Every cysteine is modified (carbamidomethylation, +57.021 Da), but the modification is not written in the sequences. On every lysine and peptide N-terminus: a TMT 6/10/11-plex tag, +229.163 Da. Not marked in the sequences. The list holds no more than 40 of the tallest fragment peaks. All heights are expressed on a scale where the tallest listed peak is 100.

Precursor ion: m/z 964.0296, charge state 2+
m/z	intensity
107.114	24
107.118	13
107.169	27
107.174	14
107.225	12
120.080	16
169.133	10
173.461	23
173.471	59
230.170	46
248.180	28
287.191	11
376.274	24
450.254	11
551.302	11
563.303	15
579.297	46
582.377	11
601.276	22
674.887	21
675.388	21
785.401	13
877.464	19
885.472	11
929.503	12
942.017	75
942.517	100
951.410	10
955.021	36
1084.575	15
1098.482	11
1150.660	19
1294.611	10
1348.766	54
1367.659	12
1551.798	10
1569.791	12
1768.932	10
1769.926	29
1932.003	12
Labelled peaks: y1 376.274; y9 1150.660; y11 1348.766; y11^2+ 674.887; b1 287.191; b2 450.254; b3 579.297; b11 1367.659; b13 1551.798; a3 551.302; precursor-H2O^2+ 955.021; whole tag 230.170; y11^2+ isotope 675.388
Peptide matches: {"GYEPTPTGLAEALK + a sodium ion in place of a proton (+21.982 Da) (site open)": "40%"}

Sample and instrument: Sample from Thermochaetoides thermophila. Conditions of this sample: strain: CGMCC 3.17990; material: mycelium; medium: CCM medium; time: 3 days growth; temperature: 30, 50 and 55 °C mixed in one TMT set; fraction: 1. Protein digestion was performed with trypsin. Acquisition: HCD on Q Exactive Plus.